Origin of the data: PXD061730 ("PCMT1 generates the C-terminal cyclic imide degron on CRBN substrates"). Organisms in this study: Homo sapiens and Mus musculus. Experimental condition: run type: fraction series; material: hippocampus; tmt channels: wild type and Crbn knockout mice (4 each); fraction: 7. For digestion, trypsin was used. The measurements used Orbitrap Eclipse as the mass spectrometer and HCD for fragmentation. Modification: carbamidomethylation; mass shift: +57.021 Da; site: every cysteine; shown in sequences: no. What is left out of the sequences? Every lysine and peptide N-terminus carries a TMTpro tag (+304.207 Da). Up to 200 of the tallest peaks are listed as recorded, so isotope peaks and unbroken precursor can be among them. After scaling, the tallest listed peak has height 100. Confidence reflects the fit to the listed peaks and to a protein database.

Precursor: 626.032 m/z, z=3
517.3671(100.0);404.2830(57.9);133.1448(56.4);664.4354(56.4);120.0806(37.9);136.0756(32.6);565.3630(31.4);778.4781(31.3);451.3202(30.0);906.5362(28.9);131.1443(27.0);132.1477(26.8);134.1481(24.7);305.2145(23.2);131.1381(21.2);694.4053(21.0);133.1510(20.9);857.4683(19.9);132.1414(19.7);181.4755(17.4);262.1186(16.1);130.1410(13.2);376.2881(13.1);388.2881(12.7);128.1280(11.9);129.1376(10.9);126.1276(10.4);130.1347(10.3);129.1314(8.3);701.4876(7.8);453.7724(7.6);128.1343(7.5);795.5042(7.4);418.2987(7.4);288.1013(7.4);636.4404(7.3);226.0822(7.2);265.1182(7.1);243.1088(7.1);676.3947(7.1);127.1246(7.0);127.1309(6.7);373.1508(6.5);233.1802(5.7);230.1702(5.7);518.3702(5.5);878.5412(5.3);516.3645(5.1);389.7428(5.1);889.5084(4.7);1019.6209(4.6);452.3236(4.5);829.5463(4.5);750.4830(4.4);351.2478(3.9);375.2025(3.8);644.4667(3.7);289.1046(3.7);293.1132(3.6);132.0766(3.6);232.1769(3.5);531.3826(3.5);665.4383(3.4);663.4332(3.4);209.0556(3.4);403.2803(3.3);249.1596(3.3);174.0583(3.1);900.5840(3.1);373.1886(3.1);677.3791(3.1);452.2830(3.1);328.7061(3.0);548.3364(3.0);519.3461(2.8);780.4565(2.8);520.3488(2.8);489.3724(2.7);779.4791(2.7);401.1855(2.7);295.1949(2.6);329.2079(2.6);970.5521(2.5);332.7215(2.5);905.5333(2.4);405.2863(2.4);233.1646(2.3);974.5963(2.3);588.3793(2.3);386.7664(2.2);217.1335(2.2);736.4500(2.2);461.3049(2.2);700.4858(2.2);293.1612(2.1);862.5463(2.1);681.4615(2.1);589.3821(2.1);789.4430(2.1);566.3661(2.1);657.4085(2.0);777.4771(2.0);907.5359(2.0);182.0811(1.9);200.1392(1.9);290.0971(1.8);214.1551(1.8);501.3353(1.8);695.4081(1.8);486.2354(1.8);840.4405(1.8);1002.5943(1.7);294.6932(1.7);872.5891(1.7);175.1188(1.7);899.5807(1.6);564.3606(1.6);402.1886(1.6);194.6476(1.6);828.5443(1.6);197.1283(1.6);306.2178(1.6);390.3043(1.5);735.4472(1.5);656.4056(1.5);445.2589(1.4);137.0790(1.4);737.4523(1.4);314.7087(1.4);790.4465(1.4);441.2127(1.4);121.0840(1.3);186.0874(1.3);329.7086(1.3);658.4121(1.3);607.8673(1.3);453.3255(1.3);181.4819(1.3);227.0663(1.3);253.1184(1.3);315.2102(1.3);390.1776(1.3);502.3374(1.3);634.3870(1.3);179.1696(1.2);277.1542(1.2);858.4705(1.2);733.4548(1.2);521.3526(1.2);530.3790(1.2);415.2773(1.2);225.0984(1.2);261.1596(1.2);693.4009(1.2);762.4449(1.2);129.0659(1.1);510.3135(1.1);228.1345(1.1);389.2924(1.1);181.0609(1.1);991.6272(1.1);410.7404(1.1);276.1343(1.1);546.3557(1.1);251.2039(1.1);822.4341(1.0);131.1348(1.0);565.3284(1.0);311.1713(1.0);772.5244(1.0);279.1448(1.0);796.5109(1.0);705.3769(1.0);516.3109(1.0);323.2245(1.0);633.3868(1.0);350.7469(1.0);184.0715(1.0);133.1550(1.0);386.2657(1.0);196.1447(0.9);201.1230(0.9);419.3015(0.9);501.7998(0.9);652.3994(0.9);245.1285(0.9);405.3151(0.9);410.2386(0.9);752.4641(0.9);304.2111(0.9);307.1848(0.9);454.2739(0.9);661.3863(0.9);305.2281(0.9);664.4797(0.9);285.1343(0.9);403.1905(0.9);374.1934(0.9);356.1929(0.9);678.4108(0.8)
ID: VLFNQLYENK 0.99
Mods: only the fixed ones; Theoretical neutral mass: 1875.0751 Da; Explained intensity: 75%; From protein: Dedicator of cytokinesis protein 1 (Dock1, Q8BUR4); Position in protein: 754-763; Neutral mass: 1875.074 Da; Residues the ladder does not order: none
Annotated peaks:
- y_1, 451.3202
- y_2, 565.3630
- y_3, 694.4053
- y_4, 857.4683
- y_5, 970.5521
- b_1, 404.2830
- b_2, 517.3671
- b_3, 664.4354
- b_4, 778.4781
- b_5, 906.5362
- b_6, 1019.6209
- y_2-NH3, 548.3364
- y_3-H2O, 676.3947
- y_3-NH3, 677.3791
- y_4-NH3, 840.4405
- b_5-NH3, 889.5084
- b_6-NH3, 1002.5943
- a_1, 376.2881
- a_2, 489.3724
- a_3, 636.4404
- a_4, 750.4830
- a_5, 878.5412
- a_6, 991.6272
- int(LF-CO), 233.1646
- int(NQ), 243.1088
- int(LY-CO), 249.1596
- int(LF), 261.1596
- int(FN), 262.1186
- int(YE-CO), 265.1182
- int(LY), 277.1542
- int(YE), 293.1132
- int(NQL), 356.1929
- int(LFN), 375.2025
- int(FNQ), 390.1776
- imm(F), 120.0806
- imm(Y), 136.0756
- intact tag, 305.2145
- reporter, 126.1276
- reporter, 127.1246
- reporter, 127.1309
- reporter, 128.1280
- reporter, 128.1343
- reporter, 129.1314
- reporter, 129.1376
- reporter, 130.1347
- reporter, 130.1410
- reporter, 131.1348
- reporter, 131.1381
- reporter, 131.1443
- reporter, 132.1414
- reporter, 132.1477
- reporter, 133.1448
- reporter, 133.1510
- reporter, 133.1550
- reporter, 134.1481
- imm(F) iso1, 121.0840
- imm(Y) iso1, 137.0790
- intact tag iso1, 306.2178
- b_1 iso1, 405.2863
- y_1 iso1, 452.3236
- y_1 iso2, 453.3255
- b_2 iso1, 518.3702
- y_2 iso1, 566.3661
- b_3 iso1, 665.4383
- y_3 iso1, 695.4081
- b_4 iso1, 779.4791
- y_4 iso1, 858.4705
- b_5 iso1, 907.5359